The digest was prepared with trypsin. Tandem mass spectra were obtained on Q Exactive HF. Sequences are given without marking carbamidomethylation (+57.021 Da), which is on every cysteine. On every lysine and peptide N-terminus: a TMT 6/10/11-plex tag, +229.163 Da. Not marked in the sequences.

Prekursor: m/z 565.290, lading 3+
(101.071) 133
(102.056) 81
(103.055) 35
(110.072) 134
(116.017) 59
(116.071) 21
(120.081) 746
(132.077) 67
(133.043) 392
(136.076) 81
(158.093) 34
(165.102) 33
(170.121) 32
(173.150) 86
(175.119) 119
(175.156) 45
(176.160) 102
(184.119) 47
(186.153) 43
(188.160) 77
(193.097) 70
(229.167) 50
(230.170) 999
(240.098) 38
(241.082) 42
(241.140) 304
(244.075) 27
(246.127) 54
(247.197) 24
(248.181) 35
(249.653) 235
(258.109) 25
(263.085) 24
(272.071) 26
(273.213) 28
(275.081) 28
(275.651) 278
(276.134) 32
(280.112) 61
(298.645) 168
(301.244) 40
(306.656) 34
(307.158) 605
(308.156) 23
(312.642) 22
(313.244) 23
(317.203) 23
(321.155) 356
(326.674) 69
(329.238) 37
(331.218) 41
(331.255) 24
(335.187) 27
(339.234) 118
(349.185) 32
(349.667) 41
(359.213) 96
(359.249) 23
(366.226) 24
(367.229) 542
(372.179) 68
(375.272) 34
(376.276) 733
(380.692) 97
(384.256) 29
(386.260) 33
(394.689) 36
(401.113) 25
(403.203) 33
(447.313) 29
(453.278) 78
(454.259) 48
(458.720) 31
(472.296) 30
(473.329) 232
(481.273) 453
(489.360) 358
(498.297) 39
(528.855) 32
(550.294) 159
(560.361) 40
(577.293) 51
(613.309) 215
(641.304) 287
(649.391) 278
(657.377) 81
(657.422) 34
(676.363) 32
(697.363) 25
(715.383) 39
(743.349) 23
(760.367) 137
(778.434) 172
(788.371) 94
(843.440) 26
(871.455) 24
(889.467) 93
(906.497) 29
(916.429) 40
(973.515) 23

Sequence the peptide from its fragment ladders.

Since the precursor at m/z 565.290 has charge 3+, its neutral mass is 1692.848 Da.

y ions, from the C-terminus, starting at water plus a proton (19.018):
y1 376.276: +357.258 = K(+229.16)
y2 489.360: +113.084 = L/I
y3 649.391: +160.031 = C(+57.02)
y4 778.434: +129.043 = E
y5 906.497: +128.063 = Q
Going from the last y ion to the whole peptide (MH+): 787.36 = an unassigned stretch

b series, read from the N-terminus, starting from a proton (1.007):
b1 367.229: +366.222 = H with the terminal +229.16
b2 481.273: +114.044 = N
b3 641.304: +160.031 = C(+57.02)
b4 788.371: +147.067 = F
b5 916.429: +128.058 = Q

HNCFQECLK, calculated mass 1692.848 Da, is the peptide that was matched. Telling L from I takes more than these masses.

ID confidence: 99%
Matched peaks: 101.071 (imm(Q)), 102.056 (imm(E)), 110.072 (imm(H)), 120.081 (imm(F)), 133.043 (imm(C(cam))), 184.119 (b1^2), 230.170 (cleaved tag), 240.098 (int. QE-H2O), 241.140 (b2^2), 258.109 (int. QE), 275.081 (int. NC), 276.134 (int. FQ), 312.642 (b3-NH3^2), 321.155 (b3^2), 339.234 (a1), 359.249 (y1-NH3), 367.229 (b1), 376.276 (y1), 394.689 (b4^2), 453.278 (a2), 458.720 (b5^2), 481.273 (b2), 489.360 (y2), 613.309 (a3), 641.304 (b3), 649.391 (y3), 778.434 (y4), 788.371 (b4), 889.467 (y5-NH3), 906.497 (y5), 916.429 (b5)